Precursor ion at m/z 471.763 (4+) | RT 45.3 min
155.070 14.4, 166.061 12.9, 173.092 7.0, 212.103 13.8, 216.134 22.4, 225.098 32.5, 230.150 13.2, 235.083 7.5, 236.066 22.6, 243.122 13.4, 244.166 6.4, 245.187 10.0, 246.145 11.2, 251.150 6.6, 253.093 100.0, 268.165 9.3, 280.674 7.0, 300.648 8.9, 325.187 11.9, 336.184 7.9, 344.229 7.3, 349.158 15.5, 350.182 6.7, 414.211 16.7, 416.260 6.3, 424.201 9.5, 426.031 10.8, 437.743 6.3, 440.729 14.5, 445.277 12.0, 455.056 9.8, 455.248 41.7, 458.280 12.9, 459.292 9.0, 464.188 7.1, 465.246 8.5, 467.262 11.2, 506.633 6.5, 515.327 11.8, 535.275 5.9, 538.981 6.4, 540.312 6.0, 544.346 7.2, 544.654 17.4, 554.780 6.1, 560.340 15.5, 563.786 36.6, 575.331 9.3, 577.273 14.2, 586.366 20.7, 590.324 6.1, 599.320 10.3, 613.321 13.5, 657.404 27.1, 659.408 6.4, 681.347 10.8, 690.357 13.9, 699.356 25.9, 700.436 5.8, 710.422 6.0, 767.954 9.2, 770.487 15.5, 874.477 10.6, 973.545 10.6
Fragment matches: 244.166 y2, 459.292 y4, 230.150 y4(2+), 560.340 y5, 280.674 y5(2+), 659.408 y6, 767.954 y14(2+), 544.654 y15(3+), 253.093 b2, 464.188 b4, 577.273 b5, 690.357 b6, 414.211 b7(2+), 535.275 b9(2+), 563.786 b10(2+), 613.321 b11(2+), 590.324 b16(3+), 235.083 b2-18, 554.780 b10-18(2+), 225.098 a2, 467.262 prec-18(4+), 212.103 internal-PN, 216.134 internal-KS, 251.150 internal-IH, 325.187 internal-PNI, 344.229 internal-KSK, 445.277 internal-TKSK, 575.331 internal-PNIIH
Top candidate: DHPNIIHLEGVVTKSKP (secure, 99%)
Modified residues: none
Monoisotopic mass: 1883.0265 Da
Explained intensity: 50%
Backbone bonds with an ion: 13 of 16
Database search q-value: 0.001
Taxon: Homo sapiens

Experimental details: The biological material was derived from Homo sapiens. Experimental condition: strain: LP-1; material: cell line MHC class I immunopeptides; extract: 35% acetonitrile C18 elution. The peptides under study were measured in the absence of a protease digestion step. Instrument used: Q Exactive. Fragmentation used: HCD.